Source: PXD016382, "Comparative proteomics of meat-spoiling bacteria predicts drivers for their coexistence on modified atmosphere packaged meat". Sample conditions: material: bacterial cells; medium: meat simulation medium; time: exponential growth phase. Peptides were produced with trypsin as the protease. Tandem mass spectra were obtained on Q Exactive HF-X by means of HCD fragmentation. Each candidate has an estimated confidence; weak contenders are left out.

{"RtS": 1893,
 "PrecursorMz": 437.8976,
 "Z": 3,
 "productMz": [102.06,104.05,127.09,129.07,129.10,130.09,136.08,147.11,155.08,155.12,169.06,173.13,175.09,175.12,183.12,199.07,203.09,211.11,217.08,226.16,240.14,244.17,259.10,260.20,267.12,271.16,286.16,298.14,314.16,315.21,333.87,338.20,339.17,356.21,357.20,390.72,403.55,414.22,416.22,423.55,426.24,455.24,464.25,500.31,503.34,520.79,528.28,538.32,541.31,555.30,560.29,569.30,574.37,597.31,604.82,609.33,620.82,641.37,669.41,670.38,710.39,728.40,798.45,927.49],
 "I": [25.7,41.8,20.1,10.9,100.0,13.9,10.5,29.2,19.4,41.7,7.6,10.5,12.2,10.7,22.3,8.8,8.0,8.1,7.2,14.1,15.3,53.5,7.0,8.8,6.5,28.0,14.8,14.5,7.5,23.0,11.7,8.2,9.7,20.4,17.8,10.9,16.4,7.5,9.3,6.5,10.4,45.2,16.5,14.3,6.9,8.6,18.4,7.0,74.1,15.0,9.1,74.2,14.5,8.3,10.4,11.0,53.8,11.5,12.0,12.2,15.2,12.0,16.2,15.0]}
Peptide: AMS(-18.01)IEEKPEAPK
Confidence: 90%
Modifications: dehydration on S3
Formula: C57H94N14O19S
Calculated monoisotopic mass: 1310.6540 Da
Matched intensity: 49%
Bond coverage: 10 of 11
Taxon: Carnobacterium divergens
Observed mass: 1310.671 Da
Order taken from the database: P8-E9
Identified fragments: 102.06 (Imm-E), 104.05 (Imm-M), 129.10 (y_1-18), 130.09 (y_1-17), 147.11 (y_1), 175.09 (a_2), 203.09 (b_2), 226.16 (y_2-18), 244.17 (y_2), 271.16 (y_5^2), 298.14 (int. PEA), 314.16 (int. MS(-18.01)I), 315.21 (y_3), 390.72 (y_7-18^2), 414.22 (y_11^3), 426.24 (y_4-18), 464.25 (y_8^2), 520.79 (y_9^2), 541.31 (y_5), 620.82 (y_11^2), 669.41 (y_6), 798.45 (y_7), 927.49 (y_8)